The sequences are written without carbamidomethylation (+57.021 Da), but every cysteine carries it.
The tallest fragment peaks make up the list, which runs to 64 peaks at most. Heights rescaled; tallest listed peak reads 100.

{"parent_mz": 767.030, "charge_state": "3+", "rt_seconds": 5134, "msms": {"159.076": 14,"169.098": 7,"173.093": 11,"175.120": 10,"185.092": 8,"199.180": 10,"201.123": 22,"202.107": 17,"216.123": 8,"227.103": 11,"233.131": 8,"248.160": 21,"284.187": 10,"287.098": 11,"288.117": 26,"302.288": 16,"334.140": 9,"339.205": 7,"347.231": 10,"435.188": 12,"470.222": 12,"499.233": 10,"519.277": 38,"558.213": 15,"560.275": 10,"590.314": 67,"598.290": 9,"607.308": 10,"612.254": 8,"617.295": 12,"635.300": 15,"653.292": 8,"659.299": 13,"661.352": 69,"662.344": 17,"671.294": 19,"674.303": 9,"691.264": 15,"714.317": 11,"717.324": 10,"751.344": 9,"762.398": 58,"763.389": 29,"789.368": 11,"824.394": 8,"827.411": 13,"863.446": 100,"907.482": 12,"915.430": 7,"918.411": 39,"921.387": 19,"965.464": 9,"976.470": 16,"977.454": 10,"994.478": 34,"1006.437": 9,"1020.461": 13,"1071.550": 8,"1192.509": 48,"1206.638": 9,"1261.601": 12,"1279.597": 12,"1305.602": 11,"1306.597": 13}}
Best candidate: TGEFSLGGGDVGDLMTTAAGDVTK
Confidence: near certain
Modifications: none; Monoisotopic mass: 2298.0686 Da; Intensity explained: 61%; Bond coverage: 15 of 23; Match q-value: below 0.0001; Residues whose order the peaks leave open: T1-G2, S5-L6, G7-D10, G12-D13, G20-D21, T23-K24
Marked peaks: 863.446 y(9), 661.352 y(7), 590.314 y(6), 762.398 y(8), 1192.509 b(13), 519.277 y(5), 994.478 y(10), 288.117 b(3), 201.123 internal-SL, 248.160 y(2), 921.387 b(10), 976.470 y(10)-H2O, 635.300 b(6), 159.076 b(2), 1306.597 b(14) M+1, 1020.461 b(11), 435.188 b(4), 617.295 b(6)-H2O, 1261.601 y(13)-H2O, 287.098 internal-GGGD, 1305.602 b(14), 173.093 internal-TA, 977.454 y(10)-NH3, 607.308 a(6), 347.231 y(3), 674.303 b(7)-H2O, 334.140 internal-GEF

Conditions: The sample was sourced from Ectocarpus siliculosus. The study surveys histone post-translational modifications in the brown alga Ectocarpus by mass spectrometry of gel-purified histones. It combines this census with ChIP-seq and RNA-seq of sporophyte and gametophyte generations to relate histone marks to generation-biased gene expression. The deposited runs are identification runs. Conditions of this sample: strain: Ec32; material: histones from isolated nuclei; extract: acid-extracted histones, SDS-PAGE gel band, protease digest. Digested with trypsin. Which instrument and fragmentation? Q Exactive HF-X and HCD.